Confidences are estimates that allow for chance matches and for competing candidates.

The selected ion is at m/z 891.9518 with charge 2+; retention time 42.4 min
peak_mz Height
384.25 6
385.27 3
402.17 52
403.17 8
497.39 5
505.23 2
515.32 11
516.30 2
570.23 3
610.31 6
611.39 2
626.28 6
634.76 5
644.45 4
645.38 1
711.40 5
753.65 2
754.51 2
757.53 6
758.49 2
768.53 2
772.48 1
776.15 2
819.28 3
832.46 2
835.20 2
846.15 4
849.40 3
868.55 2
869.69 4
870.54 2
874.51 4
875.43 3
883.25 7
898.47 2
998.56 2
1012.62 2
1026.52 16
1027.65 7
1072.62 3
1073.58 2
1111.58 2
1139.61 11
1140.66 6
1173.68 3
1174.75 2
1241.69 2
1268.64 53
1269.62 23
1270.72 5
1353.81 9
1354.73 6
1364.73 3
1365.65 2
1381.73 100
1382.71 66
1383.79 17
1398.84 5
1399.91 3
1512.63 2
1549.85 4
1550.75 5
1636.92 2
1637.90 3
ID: (+57.02)-GRNPQTGEEIEIPASK (0.85)
PTMs: carbamidomethylation on the N-terminus
Elemental formula: C74H123N23O28
Precursor error: -1.0 ppm
Backbone bonds with an ion: 10 of 15
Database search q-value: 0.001
Source protein: DNA-binding protein HU 1 (hbs, P08821)
Location: 60-75
Organism: Bacillus subtilis
Observed mass: 1781.889 Da
Peaks accounted for:
384.25 → y4-H2O
402.17 → y4
403.17 → y4 13C
497.39 → y5-H2O
515.32 → y5
516.30 → y5 13C
610.31 → b5
611.39 → b5 13C
644.45 → y6
645.38 → y6 13C
711.40 → b6
757.53 → y7
758.49 → y7 13C
835.20 → y15(2+)
868.55 → y8-H2O
1026.52 → b9
1027.65 → b9 13C
1072.62 → y10
1073.58 → y10 13C
1111.58 → a10
1139.61 → b10
1140.66 → b10 13C
1173.68 → y11
1174.75 → y11 13C
1268.64 → b11
1269.62 → b11 13C
1353.81 → a12
1364.73 → b12-NH3
1365.65 → b12-NH3 13C
1381.73 → b12
1382.71 → b12 13C
1398.84 → y13
1399.91 → y13 13C
1549.85 → b14
1550.75 → b14 13C
1636.92 → b15

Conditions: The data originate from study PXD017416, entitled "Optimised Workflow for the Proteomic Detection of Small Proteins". organism=Bacillus subtilis subsp. subtilis str. 168. Sample conditions: strain: 168 trp+; material: cells; extract: Lys-C digest; method: LTQ Orbitrap Elite, CID. The fragments were produced by CID. The fragment scans are low resolution (about ±0.5 m/z).